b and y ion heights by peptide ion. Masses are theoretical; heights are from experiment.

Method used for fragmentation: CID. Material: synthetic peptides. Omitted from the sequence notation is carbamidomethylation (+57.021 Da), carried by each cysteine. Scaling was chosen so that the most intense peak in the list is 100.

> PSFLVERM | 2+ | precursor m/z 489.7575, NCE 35
    534.270 : 100 y4
    794.423 : 97 y6
    647.354 : 72 y5
    435.202 : 58 y3
    415.232 : 45 b7^2
    445.245 : 44 b4
    881.455 : 40 y7
    332.160 : 31 b3
    185.092 : 24 b2
    544.313 : 16 b5
    306.159 : 14 y2
    397.715 : 7 y6^2
    441.231 : 7 y7^2
    324.181 : 6 y5^2
    829.457 : 6 b7
    673.356 : 5 b6
    150.058 : 3 y1

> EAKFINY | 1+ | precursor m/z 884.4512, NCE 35
    589.334 : 100 b5
    703.377 : 67 b6
    476.250 : 43 b4
    684.372 : 35 y5
    556.277 : 13 y4
    755.409 : 13 y6
    329.182 : 11 b3
    296.124 : 4 y2

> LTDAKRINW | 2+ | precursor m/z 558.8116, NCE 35
    787.457 : 100 y6
    451.746 : 58 y7^2
    502.270 : 58 y8^2
    394.232 : 48 y6^2
    205.097 : 39 y1
    456.767 : 34 b8^2
    912.526 : 34 b8
    902.484 : 28 y7
    588.325 : 26 y4
    716.420 : 25 y5
    330.166 : 21 b3
    798.483 : 12 b7
    215.139 : 9 b2
    401.203 : 9 b4
    319.140 : 8 y2
    685.399 : 7 b6
    529.298 : 6 b5
    399.745 : 5 b7^2
    432.224 : 4 y3
    358.714 : 3 y5^2
    294.666 : 2 y4^2
    1003.532 : 2 y8
    343.203 : 1 b6^2